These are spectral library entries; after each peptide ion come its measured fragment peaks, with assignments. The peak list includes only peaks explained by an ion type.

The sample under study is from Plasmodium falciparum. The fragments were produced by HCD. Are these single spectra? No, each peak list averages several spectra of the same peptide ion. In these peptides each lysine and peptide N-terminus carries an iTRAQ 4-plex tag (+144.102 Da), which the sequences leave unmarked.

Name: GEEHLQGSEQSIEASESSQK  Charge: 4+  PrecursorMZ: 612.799
145.109, 107 "cleaved tag"
199.071, 139 "internal-SE-H2O"
217.081, 132 "internal-SE"
291.214, 571 "y1"
299.141, 148 "b4²⁺"
402.245, 236 "y2-NH3"
419.273, 166 "y2"
419.712, 297 "b6²⁺"
460.215, 176 "b3"
482.733, 221 "b8-H2O²⁺"
491.738, 198 "b8²⁺"
506.305, 390 "y3"
547.255, 225 "b9-H2O²⁺"
556.260, 459 "b9²⁺"
569.279, 125 "a4"
593.337, 673 "y4"
597.274, 477 "b4"
620.289, 567 "b10²⁺"
654.799, 999 "b11-H2O²⁺"
663.804, 502 "b11²⁺"
704.369, 91 "y5-H2O"
710.358, 291 "b5"
722.379, 178 "y5"
809.411, 266 "y6"
838.416, 224 "b6"
880.448, 160 "y7"
1009.489, 120 "y8"
1111.512, 99 "b9"
How sure: 0.99

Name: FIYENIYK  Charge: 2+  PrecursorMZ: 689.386
136.076, 120 "imm. Y"
145.109, 387 "cleaved tag"
264.182, 47 "a1"
265.118, 30 "internal-YE-CO"
274.188, 30 "y1-NH3"
291.215, 536 "y1"
292.178, 125 "b1"
293.113, 53 "internal-YE"
405.261, 133 "b2"
407.156, 35 "internal-YEN"
454.278, 999 "y2"
540.330, 125 "a3"
567.362, 231 "y3"
568.325, 146 "b3"
664.377, 42 "y4-NH3"
680.382, 46 "p-H2O²⁺"
680.872, 125 "p-NH3²⁺"
681.407, 366 "y4"
697.367, 180 "b4"
792.436, 60 "y5-H2O"
810.448, 247 "y5"
924.493, 81 "b6"
973.510, 290 "y6"
1086.593, 76 "y7"
How sure: 0.99

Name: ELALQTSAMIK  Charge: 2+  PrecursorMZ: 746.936
145.108, 384 "cleaved tag"
246.157, 174 "a1"
274.152, 341 "b1"
291.216, 999 "y1"
387.237, 337 "b2"
404.300, 385 "y2"
458.275, 916 "b3"
535.340, 275 "y3"
571.356, 377 "b4"
606.378, 122 "y4"
693.409, 296 "y5"
699.417, 270 "b5"
737.934, 173 "p-H2O²⁺"
794.459, 457 "y6"
905.492, 182 "y7-NH3"
922.518, 339 "y7"
1035.600, 264 "y8"
1106.642, 167 "y9"
1219.719, 145 "y10"
How sure: 0.99

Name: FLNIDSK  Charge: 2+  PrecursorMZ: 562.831
145.109, 555 "cleaved tag"
200.140, 32 "internal-LN-CO"
228.135, 48 "internal-LN"
264.183, 102 "a1"
291.216, 317 "y1"
292.178, 258 "b1"
360.237, 76 "y2-H2O"
378.248, 999 "y2"
405.263, 72 "b2"
475.264, 44 "y3-H2O"
491.311, 39 "a3"
493.275, 264 "y3"
519.306, 240 "b3"
553.828, 38 "p-H2O²⁺"
554.321, 71 "p-NH3²⁺"
604.397, 32 "a4"
606.360, 117 "y4"
632.391, 66 "b4"
703.378, 33 "y5-NH3"
720.403, 185 "y5"
747.418, 126 "b5"
833.488, 177 "y6"
How sure: 0.99